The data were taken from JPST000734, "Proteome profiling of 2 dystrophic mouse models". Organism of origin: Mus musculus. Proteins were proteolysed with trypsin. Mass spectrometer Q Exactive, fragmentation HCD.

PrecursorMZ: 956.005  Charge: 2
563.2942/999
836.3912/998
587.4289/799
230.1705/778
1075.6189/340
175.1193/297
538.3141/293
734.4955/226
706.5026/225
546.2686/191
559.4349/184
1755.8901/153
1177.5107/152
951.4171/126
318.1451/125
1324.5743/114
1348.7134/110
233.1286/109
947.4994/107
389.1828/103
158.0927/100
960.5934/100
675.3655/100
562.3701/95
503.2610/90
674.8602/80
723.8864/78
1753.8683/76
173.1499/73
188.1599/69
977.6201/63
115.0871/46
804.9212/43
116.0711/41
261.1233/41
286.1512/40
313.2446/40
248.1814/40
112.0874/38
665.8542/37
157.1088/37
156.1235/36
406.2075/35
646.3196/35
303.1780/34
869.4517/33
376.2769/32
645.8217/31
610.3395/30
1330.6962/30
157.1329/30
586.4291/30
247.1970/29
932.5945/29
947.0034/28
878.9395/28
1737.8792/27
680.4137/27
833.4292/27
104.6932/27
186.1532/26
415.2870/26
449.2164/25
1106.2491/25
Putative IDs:
1. (tmt)-K(tmt)FPEDGSEPYGAR - 99%
Modifications: a TMT 6/10/11-plex tag on the N-terminus and a TMT 6/10/11-plex tag on K1
Chemical formula: C80[13C]8H133N19[15N]2O26
Theoretical neutral mass: 1909.9940 Da
Bond coverage: 9 of 12
Order taken from the database: P3-E4, G6-S7, P9-Y10
Annotated peaks: immonium R-NH3 at 112.0874; y1-H2O+ at 157.1088; y1-NH3+ at 158.0927; y1+ at 175.1193; intact tag at 230.1705; internal PY-CO at 233.1286; internal PY at 261.1233; y3-NH3+ at 286.1512; y3+ at 303.1780; internal PYG at 318.1451; internal PYGA at 389.1828; y4-NH3+ at 449.2164; y5-NH3+ at 546.2686; a1+ at 559.4349; y5+ at 563.2942; b1+ at 587.4289; b7++ at 610.3395; b8-H2O++ at 665.8542; b8++ at 674.8602; b8++ isotope at 675.3655; a2+ at 706.5026; b2+ at 734.4955; b10++ at 804.9212; b11++ at 833.4292; y8+ at 836.3912; a4+ at 932.5945; precursor-H2O++ at 947.0034; precursor-NH3++ at 947.4994; y9+ at 951.4171; b4+ at 960.5934; b5+ at 1075.6189; y11+ at 1177.5107; y12+ at 1324.5743; b8-H2O+ at 1330.6962; b8+ at 1348.7134